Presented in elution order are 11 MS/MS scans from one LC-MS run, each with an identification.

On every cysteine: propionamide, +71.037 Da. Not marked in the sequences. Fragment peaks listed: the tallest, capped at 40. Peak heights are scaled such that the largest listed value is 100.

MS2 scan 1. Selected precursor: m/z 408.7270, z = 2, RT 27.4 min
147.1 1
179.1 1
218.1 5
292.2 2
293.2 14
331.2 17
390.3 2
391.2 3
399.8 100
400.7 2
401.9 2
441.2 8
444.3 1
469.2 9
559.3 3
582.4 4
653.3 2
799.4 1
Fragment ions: y1 +K at 147.1; y2 +A at 218.1; y3 +L at 331.2; y5 +DI at 559.3; b4-NH3 at 469.2; b5-NH3 at 582.4; b6-NH3 at 653.3; precursor-H2O^2+ at 399.8
Ranking: {"QEDILAK": "99%"}
Calculated mass: 815.4389 Da; Precursor error: +0.7 ppm; Share of listed intensity explained: 80%; Organism: Clostridioides difficile

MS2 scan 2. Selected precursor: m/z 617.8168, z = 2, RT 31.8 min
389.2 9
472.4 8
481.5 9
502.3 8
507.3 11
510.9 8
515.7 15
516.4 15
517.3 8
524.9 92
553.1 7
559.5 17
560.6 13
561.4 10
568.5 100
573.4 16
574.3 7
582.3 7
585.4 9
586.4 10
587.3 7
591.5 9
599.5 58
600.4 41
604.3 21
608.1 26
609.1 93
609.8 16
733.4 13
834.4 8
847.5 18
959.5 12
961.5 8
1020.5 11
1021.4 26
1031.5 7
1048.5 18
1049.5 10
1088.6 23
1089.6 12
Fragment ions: y3 +LEK at 389.2; y4 +K at 517.3; y5 +S at 604.3; y6 +E at 733.4; y7 +N at 847.5; y8 +N at 961.5; y8^2+ at 481.5; y9 +S at 1048.5; y9^2+ at 524.9; y10^2+ +S at 568.5; b5 at 502.3; b9 at 959.5; b10 +E at 1088.6; y5-H2O at 586.4; y9-NH3 at 1031.5; precursor-H2O^2+ at 609.1; y9 iso1 at 1049.5; b10 iso1 at 1089.6
Ranking: {"VSSNNESKLEK": "99%"}
Calculated mass: 1233.6201 Da; Precursor error: -0.8 ppm; Share of listed intensity explained: 58%; Organism: Clostridioides difficile

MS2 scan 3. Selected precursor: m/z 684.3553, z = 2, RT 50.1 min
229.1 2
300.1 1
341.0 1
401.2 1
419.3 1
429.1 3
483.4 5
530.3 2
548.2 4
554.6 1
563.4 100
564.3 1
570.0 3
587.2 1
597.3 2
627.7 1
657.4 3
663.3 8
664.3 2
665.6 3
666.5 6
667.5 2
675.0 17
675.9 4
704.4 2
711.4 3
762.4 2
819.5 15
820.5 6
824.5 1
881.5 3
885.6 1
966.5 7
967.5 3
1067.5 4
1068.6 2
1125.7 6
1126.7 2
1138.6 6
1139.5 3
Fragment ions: y4 at 483.4; y5 +N at 597.3; y6 +N at 711.4; y8 +GL at 881.5; y10 +PF at 1125.7; y10^2+ at 563.4; b6 at 657.4; b8 +NN at 885.6; precursor-H2O^2+ at 675.0; y10 iso1 at 1126.7
Ranking: {"LEPFGLNNPNPR": "99%"}
Calculated mass: 1366.6993 Da; Precursor error: -2.4 ppm; Share of listed intensity explained: 58%; Organism: Clostridioides difficile

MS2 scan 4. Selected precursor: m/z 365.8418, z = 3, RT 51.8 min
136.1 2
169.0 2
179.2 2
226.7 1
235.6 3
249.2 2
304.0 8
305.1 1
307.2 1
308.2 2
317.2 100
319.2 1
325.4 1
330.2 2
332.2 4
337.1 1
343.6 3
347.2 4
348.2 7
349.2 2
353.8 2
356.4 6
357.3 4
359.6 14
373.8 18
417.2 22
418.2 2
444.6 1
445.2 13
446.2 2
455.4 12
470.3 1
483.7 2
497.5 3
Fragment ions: y4^2+ at 235.6; y5^2+ +Y at 317.2; y6^2+ +I at 373.8; y7^2+ +Y at 455.4; b2-H2O at 169.0; b3-H2O at 332.2; b4-H2O at 445.2; b4-H2O iso1 at 446.2
Ranking: {"EGYIYEGHK": "99%"}
Calculated mass: 1094.5033 Da; Precursor error: +0.3 ppm; Share of listed intensity explained: 62%; Organism: Clostridioides difficile

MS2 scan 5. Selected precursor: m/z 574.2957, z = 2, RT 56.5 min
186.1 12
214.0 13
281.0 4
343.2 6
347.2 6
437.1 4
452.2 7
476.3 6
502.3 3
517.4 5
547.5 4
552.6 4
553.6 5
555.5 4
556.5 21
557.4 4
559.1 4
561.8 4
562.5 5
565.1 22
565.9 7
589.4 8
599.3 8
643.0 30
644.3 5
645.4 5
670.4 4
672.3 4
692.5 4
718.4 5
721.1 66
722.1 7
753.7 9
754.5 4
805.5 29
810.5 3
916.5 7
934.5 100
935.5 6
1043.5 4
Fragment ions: y3 +SLK at 347.2; y4 +E at 476.3; y5 +I at 589.4; y6 +E at 718.4; y7 +S at 805.5; y8 +E at 934.5; y9^2+ +V at 517.4; b2 +NV at 214.0; b3 +E at 343.2; b5 +SE at 559.1; b6 +I at 672.3; y8-H2O at 916.5; a2 at 186.1; precursor-H2O^2+ at 565.1; y8 iso1 at 935.5
Ranking: {"NVESEIESLK": "99%"}
Calculated mass: 1146.5768 Da; Precursor error: +0.0 ppm; Share of listed intensity explained: 51%; Organism: Clostridioides difficile

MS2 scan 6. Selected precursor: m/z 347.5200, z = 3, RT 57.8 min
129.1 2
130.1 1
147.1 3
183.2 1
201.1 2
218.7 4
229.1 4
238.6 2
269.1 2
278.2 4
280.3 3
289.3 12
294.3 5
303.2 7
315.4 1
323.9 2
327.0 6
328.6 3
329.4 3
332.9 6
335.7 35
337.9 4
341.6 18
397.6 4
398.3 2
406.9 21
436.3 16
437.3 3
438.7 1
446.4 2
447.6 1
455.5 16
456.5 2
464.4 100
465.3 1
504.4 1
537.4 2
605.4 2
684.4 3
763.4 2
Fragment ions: y1 +K at 147.1; y2 +M at 278.2; y4 +SA at 436.3; y4^2+ at 218.7; y6 +FT at 684.4; y7^2+ +K at 406.9; y8^2+ +D at 464.4; b2 +LD at 229.1; b5^2+ +KFT at 303.2; b7 +SA at 763.4; y1-H2O at 129.1; y8-H2O^2+ at 455.5; b5-H2O^2+ at 294.3; b6-H2O^2+ at 337.9; precursor-H2O^3+ at 341.6; y4 iso1 at 437.3
Ranking: {"LDKFTSAMK": "99%"}
Calculated mass: 1039.5372 Da; Precursor error: +0.9 ppm; Share of listed intensity explained: 69%; Organism: Clostridioides difficile

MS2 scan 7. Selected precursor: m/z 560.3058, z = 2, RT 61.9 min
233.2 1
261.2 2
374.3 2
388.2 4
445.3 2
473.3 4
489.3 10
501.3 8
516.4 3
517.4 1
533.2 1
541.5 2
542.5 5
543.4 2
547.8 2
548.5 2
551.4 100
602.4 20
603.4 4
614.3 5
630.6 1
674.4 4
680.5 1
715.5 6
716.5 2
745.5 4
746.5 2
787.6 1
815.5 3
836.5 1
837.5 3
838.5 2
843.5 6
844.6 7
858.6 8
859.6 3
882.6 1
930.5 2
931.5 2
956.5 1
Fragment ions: y3 +NIK at 374.3; y4 +D at 489.3; y5 +L at 602.4; y6 +I at 715.5; y7 +E at 844.6; b3-NH3 at 388.2; b4-NH3 at 501.3; b5-NH3 at 614.3; b7-NH3 at 843.5; precursor-H2O^2+ at 551.4; y6 iso1 at 716.5
Ranking: {"QFEILDNIK": "99%"}
Calculated mass: 1118.5972 Da; Precursor error: -0.1 ppm; Share of listed intensity explained: 71%; Organism: Clostridioides difficile

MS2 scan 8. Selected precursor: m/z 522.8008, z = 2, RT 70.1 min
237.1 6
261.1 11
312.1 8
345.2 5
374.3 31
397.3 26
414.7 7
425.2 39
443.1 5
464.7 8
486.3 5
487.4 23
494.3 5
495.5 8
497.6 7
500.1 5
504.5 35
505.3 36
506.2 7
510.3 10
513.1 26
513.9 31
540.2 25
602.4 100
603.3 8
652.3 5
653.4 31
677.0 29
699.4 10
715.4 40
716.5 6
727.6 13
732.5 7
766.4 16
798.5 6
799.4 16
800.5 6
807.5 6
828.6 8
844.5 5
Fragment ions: y2 +NK at 261.1; y3 +L at 374.3; y4 +I at 487.4; y5 +D at 602.4; y6 +I at 715.4; y7 +I at 828.6; b4 at 443.1; b3-H2O at 312.1; b4-H2O at 425.2; b5-H2O at 540.2; b6-H2O at 653.4; b7-H2O at 766.4; precursor-H2O^2+ at 513.9; y5 iso1 at 603.3; y6 iso1 at 716.5
Ranking: {"ESIIDILNK": "99%"}
Calculated mass: 1043.5863 Da; Precursor error: +0.7 ppm; Share of listed intensity explained: 56%; Organism: Clostridioides difficile

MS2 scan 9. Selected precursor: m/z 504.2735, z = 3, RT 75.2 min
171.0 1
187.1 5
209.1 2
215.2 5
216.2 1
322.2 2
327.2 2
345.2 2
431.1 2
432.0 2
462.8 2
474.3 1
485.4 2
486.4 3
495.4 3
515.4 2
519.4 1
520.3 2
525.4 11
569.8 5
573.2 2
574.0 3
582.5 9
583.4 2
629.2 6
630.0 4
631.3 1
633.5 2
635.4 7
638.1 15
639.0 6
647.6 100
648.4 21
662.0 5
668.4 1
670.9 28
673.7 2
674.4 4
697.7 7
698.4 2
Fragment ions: y11^2+ at 635.4; y12^2+ +A at 670.9
Ranking: {"GLAMTLGDLQHVQK": "99%"}
Calculated mass: 1509.7973 Da; Precursor error: +0.9 ppm; Share of listed intensity explained: 12%; Organism: Clostridioides difficile

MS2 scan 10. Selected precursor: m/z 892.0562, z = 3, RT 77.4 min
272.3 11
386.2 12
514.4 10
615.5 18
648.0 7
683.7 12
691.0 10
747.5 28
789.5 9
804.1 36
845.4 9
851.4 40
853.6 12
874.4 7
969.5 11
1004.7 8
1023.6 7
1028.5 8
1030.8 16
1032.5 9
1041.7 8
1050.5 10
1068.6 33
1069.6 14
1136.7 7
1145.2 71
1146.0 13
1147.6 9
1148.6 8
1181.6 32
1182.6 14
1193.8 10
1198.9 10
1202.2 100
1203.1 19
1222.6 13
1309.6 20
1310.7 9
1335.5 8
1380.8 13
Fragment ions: y2 +PR at 272.3; y3 +N at 386.2; y5 +GA at 514.4; y6 +T at 615.5; y7 +C at 789.5; y9 +DQ at 1032.5; y10 +D at 1147.6; y11^2+ +F at 648.0; y12^2+ +A at 683.7; y13^2+ +Q at 747.5; y14^2+ +I at 804.1; y15^2+ +V at 853.6; y21^2+ at 1198.9; b8 at 969.5; b9 +V at 1068.6; b10 +I at 1181.6; b11 +Q at 1309.6; b12 +A at 1380.8; b12^2+ at 691.0; b17^2+ at 1030.8; b20^2+ +TGA at 1145.2; b21^2+ +N at 1202.2; b9-H2O at 1050.5; b9 iso1 at 1069.6; y10 iso1 at 1148.6; b10 iso1 at 1182.6; b11 iso1 at 1310.7
Ranking: {"FMDSIDEMVIQAFDDQCTGANPR": "99%"}
Calculated mass: 2673.1509 Da; Precursor error: -1.6 ppm; Share of listed intensity explained: 78%; Organism: Clostridioides difficile

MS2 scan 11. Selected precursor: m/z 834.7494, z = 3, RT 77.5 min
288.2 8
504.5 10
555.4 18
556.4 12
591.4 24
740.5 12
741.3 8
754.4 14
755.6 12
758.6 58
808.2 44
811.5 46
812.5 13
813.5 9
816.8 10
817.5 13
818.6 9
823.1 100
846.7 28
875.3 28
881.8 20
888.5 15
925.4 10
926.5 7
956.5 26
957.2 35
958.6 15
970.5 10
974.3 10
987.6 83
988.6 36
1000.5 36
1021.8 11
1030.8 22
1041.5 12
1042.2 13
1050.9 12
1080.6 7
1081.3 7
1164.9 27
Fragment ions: y2 +LR at 288.2; y4 +TD at 504.5; y5 +S at 591.4; y6 +Y at 754.4; y7 +G at 811.5; y8 +F at 958.6; y13^2+ at 758.6; y14^2+ +V at 808.2; y15^2+ +F at 881.8; y17^2+ +NA at 974.3; y18^2+ +I at 1030.8; b9 at 888.5; b10 +V at 987.6; b16^2+ at 846.7; b17^2+ +G at 875.3; b18^2+ +Y at 956.5; b19^2+ +S at 1000.5; b20^2+ +T at 1050.9; b22^2+ +DL at 1164.9; y18-H2O^2+ at 1021.8; b10-NH3 at 970.5; y7 iso1 at 812.5; b10 iso1 at 988.6
Ranking: {"SGAQVINAFVPLSEMFGYSTDLR": "99%"}
Calculated mass: 2501.2261 Da; Precursor error: +0.1 ppm; Share of listed intensity explained: 67%; Organism: Clostridioides difficile

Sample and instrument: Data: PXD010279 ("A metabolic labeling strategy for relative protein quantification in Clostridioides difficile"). Origin (species): Clostridioides difficile 630. The digestion used trypsin. Instrument and fragmentation method: LTQ Orbitrap Velos, CID. Fragments were measured at unit resolution, so match them within 0.5 m/z.